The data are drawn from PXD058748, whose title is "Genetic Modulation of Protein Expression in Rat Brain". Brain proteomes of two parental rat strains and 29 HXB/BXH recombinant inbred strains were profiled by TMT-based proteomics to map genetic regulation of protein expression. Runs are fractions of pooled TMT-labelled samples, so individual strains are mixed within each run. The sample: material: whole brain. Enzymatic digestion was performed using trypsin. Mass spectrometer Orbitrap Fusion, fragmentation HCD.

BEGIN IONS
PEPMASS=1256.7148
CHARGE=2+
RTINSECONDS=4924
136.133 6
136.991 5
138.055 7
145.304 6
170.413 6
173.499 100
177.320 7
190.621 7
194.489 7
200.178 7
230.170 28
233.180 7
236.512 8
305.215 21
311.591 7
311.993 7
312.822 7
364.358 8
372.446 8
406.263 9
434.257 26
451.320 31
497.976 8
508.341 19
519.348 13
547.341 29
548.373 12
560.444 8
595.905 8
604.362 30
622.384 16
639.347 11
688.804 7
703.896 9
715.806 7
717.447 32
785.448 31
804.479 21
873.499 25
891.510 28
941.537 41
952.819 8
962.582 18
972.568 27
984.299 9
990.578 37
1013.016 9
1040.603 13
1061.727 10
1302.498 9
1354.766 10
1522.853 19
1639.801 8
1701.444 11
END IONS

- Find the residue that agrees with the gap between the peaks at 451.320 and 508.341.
  They sit 57.021 apart, and that matches glycine (G) (residue mass 57.021).

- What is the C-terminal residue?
  Lysine (K).

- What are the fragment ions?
  941.54 y6; 990.58 b7; 717.45 b4; 785.45 y4; 451.32 y1; 604.36 b3; 547.34 b2; 891.51 b6; 972.57 b7-H2O; 434.26 b1; 873.50 b6-H2O; 305.22 whole tag; 804.48 b5; 508.34 y2; 1522.85 y13; 962.58 a7; 622.38 y3; 519.35 a2; 1040.60 y7; 1354.77 y11; 406.26 a1

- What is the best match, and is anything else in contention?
  [+304.2071]-ELGLSSVPASGGLVGVYNGK[+304.2071], probability 0.99

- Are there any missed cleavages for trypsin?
  Zero.